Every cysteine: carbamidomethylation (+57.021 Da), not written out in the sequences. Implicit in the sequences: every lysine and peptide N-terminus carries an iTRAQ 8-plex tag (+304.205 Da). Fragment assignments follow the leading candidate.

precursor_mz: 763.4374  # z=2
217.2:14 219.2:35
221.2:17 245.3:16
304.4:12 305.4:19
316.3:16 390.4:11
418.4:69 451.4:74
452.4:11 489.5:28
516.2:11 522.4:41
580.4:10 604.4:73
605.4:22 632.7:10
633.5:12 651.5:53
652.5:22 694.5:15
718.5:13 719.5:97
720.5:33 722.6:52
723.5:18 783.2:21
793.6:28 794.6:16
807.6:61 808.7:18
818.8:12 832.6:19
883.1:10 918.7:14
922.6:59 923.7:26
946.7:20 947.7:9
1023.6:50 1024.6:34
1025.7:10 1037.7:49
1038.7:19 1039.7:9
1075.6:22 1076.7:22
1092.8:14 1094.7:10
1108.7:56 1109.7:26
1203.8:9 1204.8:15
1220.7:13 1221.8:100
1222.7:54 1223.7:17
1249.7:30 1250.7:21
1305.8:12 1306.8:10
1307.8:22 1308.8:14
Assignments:
y1: 451.4
y2: 580.4
y3: 694.5
y4: 807.6
y5: 922.6
y6: 1037.7
y7: 1108.7
b1: 418.4
b2: 489.5
b3: 604.4
b4: 719.5
b5: 832.6
b6: 946.7
b7: 1075.6
a1: 390.4
y1+i: 452.4
b3+i: 605.4
b4+i: 720.5
y4+i: 808.7
y5+i: 923.7
b6+i: 947.7
y6+i: 1038.7
y7+i: 1109.7
Best match: LADDLNEK
Confidence: confident
Molecular formula: C52[13C]14H112N16[15N]2O22; Theoretical neutral mass: 1524.8609 Da; Intensity explained: 47%; Bonds covered: 7 of 7; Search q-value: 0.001; Residues the ladder does not order: none

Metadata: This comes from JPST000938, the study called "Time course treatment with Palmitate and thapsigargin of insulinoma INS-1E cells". This one is from Rattus rattus. The sample: material: INS-1E insulinoma cells; strain: INS-1E. Proteins were digested with trypsin. Fragment spectra were generated by CID and measured on LTQ Orbitrap Velos. Fragment m/z values are accurate only to about 0.5.